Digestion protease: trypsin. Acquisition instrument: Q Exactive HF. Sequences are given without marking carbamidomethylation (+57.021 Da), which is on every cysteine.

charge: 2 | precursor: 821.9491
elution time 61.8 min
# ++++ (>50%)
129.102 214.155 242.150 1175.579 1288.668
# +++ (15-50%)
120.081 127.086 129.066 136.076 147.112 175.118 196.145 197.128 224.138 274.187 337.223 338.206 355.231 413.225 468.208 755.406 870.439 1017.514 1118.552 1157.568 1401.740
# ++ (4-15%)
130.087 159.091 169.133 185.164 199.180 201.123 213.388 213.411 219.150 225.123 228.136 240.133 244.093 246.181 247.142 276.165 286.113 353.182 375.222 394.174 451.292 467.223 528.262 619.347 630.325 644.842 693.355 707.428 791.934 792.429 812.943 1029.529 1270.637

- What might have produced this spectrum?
  - QILLGTFDQTIHTR (firm)

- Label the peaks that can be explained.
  {"175.12": "y(1)", "276.17": "y(2)", "413.23": "y(3)", "755.41": "y(6)", "870.44": "y(7)", "1017.51": "y(8)", "1118.55": "y(9)", "1175.58": "y(10)", "1288.67": "y(11)", "644.84": "y(11)++", "1401.74": "y(12)", "242.15": "b(2)", "355.23": "b(3)", "1157.57": "y(10)-H2O", "1270.64": "y(11)-H2O", "224.14": "b(2)-H2O", "225.12": "b(2)-NH3", "337.22": "b(3)-H2O", "338.21": "b(3)-NH3", "451.29": "b(4)-NH3", "214.16": "a(2)", "812.94": "precursor-H2O++", "244.09": "internal DQ", "120.08": "imm F"}

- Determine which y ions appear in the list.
  y1, y2, y3, y6, y7, y8, y9, y10, y11 and y12.

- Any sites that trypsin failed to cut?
  No missed cleavages.

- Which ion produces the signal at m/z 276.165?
  The signal at m/z 276.165 corresponds to y(2), namely the last 2 residues (TR), charge 1+.